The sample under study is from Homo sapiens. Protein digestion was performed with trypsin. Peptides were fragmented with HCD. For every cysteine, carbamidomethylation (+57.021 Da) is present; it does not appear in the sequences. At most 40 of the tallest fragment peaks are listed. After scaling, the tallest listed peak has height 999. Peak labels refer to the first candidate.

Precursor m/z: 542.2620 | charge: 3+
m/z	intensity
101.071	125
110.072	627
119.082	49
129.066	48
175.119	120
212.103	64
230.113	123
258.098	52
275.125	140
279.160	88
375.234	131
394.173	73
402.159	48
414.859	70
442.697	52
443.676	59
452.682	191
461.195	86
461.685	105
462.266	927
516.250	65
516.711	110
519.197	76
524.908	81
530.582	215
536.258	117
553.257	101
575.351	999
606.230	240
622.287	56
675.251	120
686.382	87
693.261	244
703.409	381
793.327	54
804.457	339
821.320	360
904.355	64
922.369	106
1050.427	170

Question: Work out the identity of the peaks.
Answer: {"y1": 175.119, "y3": 375.234, "y4": 462.266, "y5": 575.351, "y6": 703.409, "y7": 804.457, "b4": 519.197, "b5": 606.230, "b6": 693.261, "b7": 821.320, "b8": 922.369, "b8^2": 461.685, "b9": 1050.427, "y6-17": 686.382, "b6-18": 675.251, "b7-18^2": 402.159, "b8-18": 904.355, "b8-18^2": 452.682, "b9-18^2": 516.711, "a7": 793.327, "precursor-18^3": 536.258, "internal-QT-18": 212.103, "internal-QT": 230.113, "immonium Q": 101.071}

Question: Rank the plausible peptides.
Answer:
1. SRDCSSQTQISSLR - 99%

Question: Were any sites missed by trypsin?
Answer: Cleavage was missed after R2, for a total of 1.

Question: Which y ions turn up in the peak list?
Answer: y1, y3, y4, y5, y6 and y7.